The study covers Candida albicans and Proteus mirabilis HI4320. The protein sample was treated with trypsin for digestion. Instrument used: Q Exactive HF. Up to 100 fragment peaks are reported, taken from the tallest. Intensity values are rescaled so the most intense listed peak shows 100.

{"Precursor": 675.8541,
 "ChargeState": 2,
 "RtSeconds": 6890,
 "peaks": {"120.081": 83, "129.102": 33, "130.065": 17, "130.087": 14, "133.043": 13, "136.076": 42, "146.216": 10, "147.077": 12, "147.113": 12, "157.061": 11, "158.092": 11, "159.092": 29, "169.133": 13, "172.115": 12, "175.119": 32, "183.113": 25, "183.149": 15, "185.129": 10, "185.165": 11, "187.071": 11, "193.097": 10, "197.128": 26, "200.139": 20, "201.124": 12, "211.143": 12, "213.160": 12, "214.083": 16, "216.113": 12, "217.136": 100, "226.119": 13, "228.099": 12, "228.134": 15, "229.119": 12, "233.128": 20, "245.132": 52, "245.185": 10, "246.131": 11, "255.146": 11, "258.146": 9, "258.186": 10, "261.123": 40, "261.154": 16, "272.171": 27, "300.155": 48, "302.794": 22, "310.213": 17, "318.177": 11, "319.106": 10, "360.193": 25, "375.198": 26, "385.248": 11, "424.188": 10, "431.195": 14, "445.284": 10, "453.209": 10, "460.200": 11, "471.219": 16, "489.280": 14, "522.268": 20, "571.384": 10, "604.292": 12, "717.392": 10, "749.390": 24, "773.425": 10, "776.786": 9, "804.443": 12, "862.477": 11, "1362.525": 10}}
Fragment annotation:
147.11,y(1)
261.15,y(2)
318.18,y(3)
375.20,y(4)
522.27,y(5)
749.39,y(8)
862.48,y(9)
129.10,y(1)-H2O
130.09,y(1)-NH3
157.06,b(2)-H2O
214.08,b(3)-H2O
471.22,b(6)-H2O
147.08,a(2)
228.13,int. LGG
258.15,int. SGL
120.08,imm. F
Proposed peptide: SSGSGLLGGLFGGNK (prob. 0.99)
PTMs: none
Theoretical neutral mass: 1349.6939 Da
Precursor error: -0.2 ppm
Bonds covered: 7 of 14
Protein match: Tellurite resistance protein (terA, B4EW75)
Species: Proteus mirabilis
Neutral mass: 1349.694 Da
Order taken from the database: S1-L6, G8-L10